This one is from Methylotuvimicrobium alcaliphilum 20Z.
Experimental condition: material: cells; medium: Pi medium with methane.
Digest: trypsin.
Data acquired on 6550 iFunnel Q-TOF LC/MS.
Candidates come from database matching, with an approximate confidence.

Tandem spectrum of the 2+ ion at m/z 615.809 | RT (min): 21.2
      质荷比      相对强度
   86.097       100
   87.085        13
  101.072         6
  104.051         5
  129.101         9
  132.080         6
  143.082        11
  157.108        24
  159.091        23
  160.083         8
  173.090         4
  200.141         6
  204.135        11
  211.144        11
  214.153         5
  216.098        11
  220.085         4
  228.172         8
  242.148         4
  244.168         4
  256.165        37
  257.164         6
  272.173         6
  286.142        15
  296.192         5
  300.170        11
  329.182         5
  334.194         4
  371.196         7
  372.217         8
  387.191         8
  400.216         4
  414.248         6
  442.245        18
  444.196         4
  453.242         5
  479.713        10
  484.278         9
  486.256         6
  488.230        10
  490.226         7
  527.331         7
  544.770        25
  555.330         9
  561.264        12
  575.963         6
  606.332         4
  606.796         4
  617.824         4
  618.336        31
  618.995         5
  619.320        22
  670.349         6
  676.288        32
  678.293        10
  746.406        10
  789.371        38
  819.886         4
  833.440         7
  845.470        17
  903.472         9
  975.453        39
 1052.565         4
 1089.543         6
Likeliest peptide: AAIWLDADNNK - 99%
Calculated monoisotopic mass: 1229.6041 Da | Matched intensity: 55% | Cleavages seen: 6 of 10 | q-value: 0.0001
Explained peaks:
86.097	imm L/I
129.101	y1-H2O
143.082	b2
159.091	imm W
228.172	a3
256.165	b3
272.173	internal-IW-CO
300.170	internal-IW
414.248	a4
442.245	b4
479.713	y8-NH3++
488.230	y8++
490.226	y4
527.331	a5
544.770	y9++
555.330	b5
561.264	y5
606.796	precursor-H2O++
670.349	b6
676.288	y6
789.371	y7
975.453	y8